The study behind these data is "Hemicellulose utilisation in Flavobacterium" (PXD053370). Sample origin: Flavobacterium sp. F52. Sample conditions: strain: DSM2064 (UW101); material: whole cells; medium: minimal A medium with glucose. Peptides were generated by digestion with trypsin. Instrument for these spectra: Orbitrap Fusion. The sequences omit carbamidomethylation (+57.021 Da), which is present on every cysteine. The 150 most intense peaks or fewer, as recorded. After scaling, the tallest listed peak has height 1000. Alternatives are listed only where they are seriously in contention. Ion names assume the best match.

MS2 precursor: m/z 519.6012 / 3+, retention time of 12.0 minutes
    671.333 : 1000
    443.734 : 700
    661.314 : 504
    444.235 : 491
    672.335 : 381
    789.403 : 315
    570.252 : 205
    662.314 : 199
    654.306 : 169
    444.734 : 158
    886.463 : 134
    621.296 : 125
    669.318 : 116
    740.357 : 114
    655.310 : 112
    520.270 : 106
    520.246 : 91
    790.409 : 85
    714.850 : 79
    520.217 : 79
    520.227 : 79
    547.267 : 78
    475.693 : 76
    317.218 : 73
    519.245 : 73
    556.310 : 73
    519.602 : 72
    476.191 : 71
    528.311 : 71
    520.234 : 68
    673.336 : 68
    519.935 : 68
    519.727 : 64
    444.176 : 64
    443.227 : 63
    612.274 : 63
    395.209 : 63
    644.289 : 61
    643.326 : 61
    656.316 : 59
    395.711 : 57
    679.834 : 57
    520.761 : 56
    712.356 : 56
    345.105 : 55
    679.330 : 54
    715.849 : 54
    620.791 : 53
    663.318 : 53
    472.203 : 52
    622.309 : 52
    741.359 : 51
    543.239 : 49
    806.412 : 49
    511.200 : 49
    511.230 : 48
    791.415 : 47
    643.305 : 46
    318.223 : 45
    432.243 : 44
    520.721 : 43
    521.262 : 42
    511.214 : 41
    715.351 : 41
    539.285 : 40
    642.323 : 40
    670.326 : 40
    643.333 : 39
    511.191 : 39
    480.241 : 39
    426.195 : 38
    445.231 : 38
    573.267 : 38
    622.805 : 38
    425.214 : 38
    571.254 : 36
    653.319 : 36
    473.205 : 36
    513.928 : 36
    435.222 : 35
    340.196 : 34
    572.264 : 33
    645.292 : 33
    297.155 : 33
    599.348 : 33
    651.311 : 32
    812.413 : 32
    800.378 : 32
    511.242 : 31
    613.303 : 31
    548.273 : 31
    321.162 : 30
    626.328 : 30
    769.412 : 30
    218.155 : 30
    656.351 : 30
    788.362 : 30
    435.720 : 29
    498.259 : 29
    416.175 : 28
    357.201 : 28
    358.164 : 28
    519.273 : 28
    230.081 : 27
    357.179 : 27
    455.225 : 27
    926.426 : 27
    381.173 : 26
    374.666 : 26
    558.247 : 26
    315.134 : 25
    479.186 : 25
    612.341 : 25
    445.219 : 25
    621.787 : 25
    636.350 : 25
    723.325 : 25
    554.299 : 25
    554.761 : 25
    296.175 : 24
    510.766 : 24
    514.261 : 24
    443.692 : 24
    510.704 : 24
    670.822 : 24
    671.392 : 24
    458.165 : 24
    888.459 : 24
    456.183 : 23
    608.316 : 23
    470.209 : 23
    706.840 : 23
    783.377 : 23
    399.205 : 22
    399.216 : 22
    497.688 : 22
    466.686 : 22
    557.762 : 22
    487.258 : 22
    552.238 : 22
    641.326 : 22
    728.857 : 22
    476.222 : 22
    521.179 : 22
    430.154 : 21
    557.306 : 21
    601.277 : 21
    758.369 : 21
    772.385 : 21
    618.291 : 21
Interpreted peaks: y3 = 317.218, y4 = 432.243, y5 = 547.267, y6 = 661.314, y7 = 789.403, y7^2 = 395.209, y8 = 886.463, y8^2 = 443.734, y11^2 = 622.309, y12^2 = 679.330, y13^2 = 714.850, b4 = 443.227, b5 = 556.310, b6 = 671.333, b11^2 = 620.791, y6-H2O = 643.305, y6-NH3 = 644.289, y7-NH3 = 772.385, y8-NH3^2 = 435.222, y11-H2O^2 = 613.303, b3-H2O = 296.175, b3-NH3 = 297.155, b4-H2O = 425.214, b4-NH3 = 426.195, b5-NH3 = 539.285, b6-H2O = 653.319, b6-NH3 = 654.306, b10-NH3^2 = 554.761, b11-NH3^2 = 612.274, a5 = 528.311, prec-NH3^3 = 513.928, prec^3 = 519.602, int PKN = 340.196, int NDD = 345.105, int DPKN = 455.225, int NELD = 472.203, int PKNDD = 570.252, int PKNDDV = 669.318, y7^2 13C = 395.711, y8-NH3^2 13C = 435.720, y8^2 13C = 444.235, y8^2 13C2 = 444.734, y8^2 13C3 = 445.231, prec-NH3^3 13C = 514.261, prec^3 13C = 519.935, y5 13C = 548.273, int PKNDD 13C = 571.254, y11^2 13C = 622.805, y6-NH3 13C = 645.292, b6-NH3 13C = 655.310, b6-NH3 13C2 = 656.316, y6 13C = 662.314, y6 13C2 = 663.318, int PKNDDV 13C = 670.326, b6 13C = 672.335, b6 13C2 = 673.336, y12^2 13C = 679.834, y13^2 13C = 715.351, y13^2 13C2 = 715.849, y7 13C = 790.409, y7 13C2 = 791.415
Peptide call: KANELDPKNDDVAK - 0.99
Molecular formula: C65H109N19O25
Theoretical neutral mass: 1555.7842 Da
Error: -1.6 ppm
Intensity explained: 67%
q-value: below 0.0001
Residues whose order the peaks leave open: V12-K14